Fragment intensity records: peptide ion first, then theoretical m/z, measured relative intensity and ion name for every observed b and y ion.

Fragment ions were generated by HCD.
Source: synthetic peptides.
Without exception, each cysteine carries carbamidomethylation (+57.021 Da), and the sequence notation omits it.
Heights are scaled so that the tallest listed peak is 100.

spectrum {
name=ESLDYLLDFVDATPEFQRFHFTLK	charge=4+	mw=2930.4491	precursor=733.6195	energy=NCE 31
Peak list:
868.941;100% = y14++ / 725.385;58% = y11++ / 811.428;42% = y13++ / 918.476;41% = y15++ / 147.113;20% = y1
1049.523;18% = y17++ / 949.451;17% = b8 / 775.909;14% = y12++ / 992.010;13% = y16++ / 608.256;12% = b5
361.245;12% = y3 / 721.340;12% = b6 / 508.313;11% = y4 / 445.193;10% = b4 / 260.197;9% = y2
217.082;9% = b2 / 645.372;9% = y5 / 676.859;8% = y10++ / 612.338;7% = y9++ / 1449.764;7% = y11
483.926;7% = y11+++ / 834.424;6% = b7
}

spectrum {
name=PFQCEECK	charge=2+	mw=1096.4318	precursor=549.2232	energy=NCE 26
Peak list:
853.318;100% = y6 / 1000.386;87% = y7 / 725.259;58% = y5 / 245.128;50% = b2 / 147.113;43% = y1
307.143;36% = y2 / 373.187;20% = b3 / 791.303;19% = b6 / 500.697;9% = y7++ / 662.260;7% = b5
}

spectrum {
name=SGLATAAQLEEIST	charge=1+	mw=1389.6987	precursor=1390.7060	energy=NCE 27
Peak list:
1071.532;100% = b11 / 813.446;79% = b9 / 700.362;72% = b8 / 1184.616;51% = b12 / 942.489;50% = b10
572.304;37% = b7 / 501.267;22% = b6 / 1271.648;12% = b13 / 819.409;9% = y7 / 430.230;8% = b5
329.182;6% = b4 / 890.447;4% = y8 / 258.145;3% = b3 / 691.351;2% = y6 / 578.267;2% = y5
1062.531;1% = y10 / 961.484;1% = y9 / 449.224;1% = y4 / 1133.568;1% = y11
}

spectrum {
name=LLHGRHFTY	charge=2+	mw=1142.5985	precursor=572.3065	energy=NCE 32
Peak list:
459.222;100% = y7++ / 780.379;55% = y6 / 917.438;47% = y7 / 182.081;27% = y1 / 515.765;16% = y8++
714.416;14% = b6 / 283.129;13% = y2 / 364.234;12% = b3 / 431.246;11% = b7++ / 357.712;8% = b6++
577.357;6% = b5 / 227.175;5% = b2 / 861.484;4% = b7 / 1030.522;4% = y8 / 362.182;4% = y5++
567.256;3% = y4 / 723.357;3% = y5
}

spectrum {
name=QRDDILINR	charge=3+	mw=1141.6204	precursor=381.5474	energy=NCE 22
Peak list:
402.246;100% = y3 / 628.305;73% = b5 / 515.221;53% = b4 / 515.330;49% = y4 / 289.162;25% = y2
258.114;16% = b4++ / 741.389;12% = b6 / 258.169;11% = y4++ / 201.627;5% = y3++ / 175.119;4% = y1
314.656;3% = b5++ / 371.198;2% = b6++ / 507.788;1% = y8++ / 285.167;1% = b2 / 400.194;1% = b3
314.711;1% = y5++ / 858.468;1% = y7
}

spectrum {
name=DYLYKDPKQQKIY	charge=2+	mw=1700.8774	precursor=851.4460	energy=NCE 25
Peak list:
760.909;100% = b12++ / 704.367;61% = b11++ / 904.525;55% = y7 / 798.367;51% = b6 / 392.182;23% = b3
793.932;22% = y12++ / 1019.552;19% = y8 / 279.098;15% = b2 / 655.859;12% = y10++ / 551.319;8% = y4
182.081;7% = y1 / 423.260;7% = y3
}

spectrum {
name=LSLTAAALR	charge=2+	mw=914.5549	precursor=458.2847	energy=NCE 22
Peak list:
602.362;100% = y6 / 715.446;72% = y7 / 501.314;63% = y5 / 201.123;46% = b2 / 802.478;44% = y8
430.277;39% = y4 / 358.227;27% = y7++ / 415.255;13% = b4 / 359.240;12% = y3 / 314.207;5% = b3
486.292;4% = b5 / 288.203;4% = y2 / 175.119;3% = y1 / 301.685;2% = y6++ / 401.743;2% = y8++
557.329;1% = b6 / 628.366;1% = b7 / 741.451;1% = b8
}

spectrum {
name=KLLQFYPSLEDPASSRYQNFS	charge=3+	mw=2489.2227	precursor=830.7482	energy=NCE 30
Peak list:
793.461;100% = b6 / 1156.538;88% = y10 / 1119.563;77% = b19++ / 1334.699;50% = b11 / 578.773;50% = y10++
988.448;46% = y8 / 253.118;42% = y2 / 977.545;40% = b8 / 630.397;33% = b5 / 1090.630;33% = b9
1062.542;32% = b18++ / 1059.485;28% = y9 / 901.416;24% = y7 / 1219.672;19% = b10 / 916.981;16% = b16++
1271.565;15% = y11 / 998.512;13% = b17++ / 355.270;10% = b3 / 483.329;10% = b4 / 106.050;8% = y1
667.853;8% = b11++ / 849.392;7% = y15++ / 242.186;6% = b2
}

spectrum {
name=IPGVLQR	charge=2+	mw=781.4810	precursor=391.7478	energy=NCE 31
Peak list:
335.206;100% = y6++ / 572.352;96% = y5 / 669.404;45% = y6 / 416.262;21% = y3 / 515.330;17% = y4
175.119;10% = y1 / 303.178;6% = y2 / 211.144;3% = b2 / 367.234;3% = b4 / 268.166;1% = b3
258.169;1% = y4++ / 608.377;1% = b6
}